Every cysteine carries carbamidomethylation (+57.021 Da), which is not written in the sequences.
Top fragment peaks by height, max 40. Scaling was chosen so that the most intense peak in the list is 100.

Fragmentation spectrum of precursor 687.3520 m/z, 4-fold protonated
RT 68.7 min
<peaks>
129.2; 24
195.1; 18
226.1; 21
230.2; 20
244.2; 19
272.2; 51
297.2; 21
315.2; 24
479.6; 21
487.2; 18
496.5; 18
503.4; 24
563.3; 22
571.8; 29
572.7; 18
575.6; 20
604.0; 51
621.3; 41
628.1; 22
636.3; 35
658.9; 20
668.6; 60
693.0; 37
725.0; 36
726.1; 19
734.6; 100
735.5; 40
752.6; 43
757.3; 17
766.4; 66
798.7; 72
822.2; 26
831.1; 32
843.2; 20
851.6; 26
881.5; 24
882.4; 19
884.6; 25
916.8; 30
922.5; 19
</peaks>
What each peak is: 604.0: y10++; 668.6: y11++ +E; 725.0: y12++ +L; 798.7: y13++ +M(ox); 575.6: y14+++ +Q; 244.2: b2 +EN; 315.2: b3 +A; 752.6: b7; 851.6: b8 +V; 922.5: b9 +A; 226.1: b2-H2O; 297.2: b3-H2O; 621.3: b6-H2O
Candidate: ENAKPVIVATQM(ox)LESM(ox)IENSRPTR, probability 90%
Modifications: oxidation on M12 and oxidation on M16
Elemental formula: C114H196N34O40S2
Theoretical neutral mass: 2745.3789 Da
Mass error: -0.0 ppm
Explained intensity: 36%
Cleavages seen: 10 of 23
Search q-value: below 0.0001
Protein match: Pyruvate kinase (pyk, I7GAS3)
Location: 267-290
Species: Mycolicibacterium smegmatis
Precursor neutral mass: 2745.379 Da
Order not fixed by the main ion series: E1-N2, K4-I7, S15-R24

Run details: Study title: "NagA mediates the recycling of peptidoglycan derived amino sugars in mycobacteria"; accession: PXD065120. Origin (species): Mycolicibacterium smegmatis. Sample details: material: whole cells; medium: Middlebrook 7H9; time: mid-exponential phase (OD600 0.8); genotype: nagA deletion mutant. Enzyme: trypsin. Acquisition instrument: Orbitrap Fusion. Low-resolution MS/MS; allow 0.5 m/z on fragment masses.